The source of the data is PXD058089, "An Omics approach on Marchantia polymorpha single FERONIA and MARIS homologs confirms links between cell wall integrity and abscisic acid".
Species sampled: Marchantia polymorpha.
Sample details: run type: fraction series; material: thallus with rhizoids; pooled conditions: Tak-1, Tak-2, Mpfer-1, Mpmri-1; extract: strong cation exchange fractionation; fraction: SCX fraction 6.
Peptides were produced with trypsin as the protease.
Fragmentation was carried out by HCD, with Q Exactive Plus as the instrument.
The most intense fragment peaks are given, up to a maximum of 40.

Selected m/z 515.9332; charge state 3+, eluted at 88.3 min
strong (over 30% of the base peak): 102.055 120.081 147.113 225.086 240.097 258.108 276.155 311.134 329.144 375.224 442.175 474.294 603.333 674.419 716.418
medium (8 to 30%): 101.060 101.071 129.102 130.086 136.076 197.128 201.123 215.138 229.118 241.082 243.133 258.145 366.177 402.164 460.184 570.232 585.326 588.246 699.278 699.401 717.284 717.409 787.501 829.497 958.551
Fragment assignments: 716.418 = y6, 603.333 = y5, 311.134 = b3-H2O, 102.055 = a1, 375.224 = y3, 276.155 = y2, 147.113 = y1, 474.294 = y4, 329.144 = b3, 258.108 = b2, 442.175 = b4-H2O, 240.097 = b2-H2O, 243.133 = int EL, 717.284 = b6, 258.145 = y2-H2O, 829.497 = y7, 129.102 = y1-H2O, 201.123 = int EV-CO, 101.071 = immonium Q, 699.278 = b6-H2O, 229.118 = int EV, 241.082 = b2-NH3, 460.184 = b4, 215.138 = int EL-CO, 130.086 = y1-NH3, 588.246 = b5, 585.326 = y5-H2O, 958.551 = y8, 570.232 = b5-H2O
Suggested sequence: EQAMQELIEVVEK
Conf.: high
Competing matches: none found
PTMs: none | Bond coverage: 11 of 12 | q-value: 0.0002 | Stretches of unproven order: E1-Q2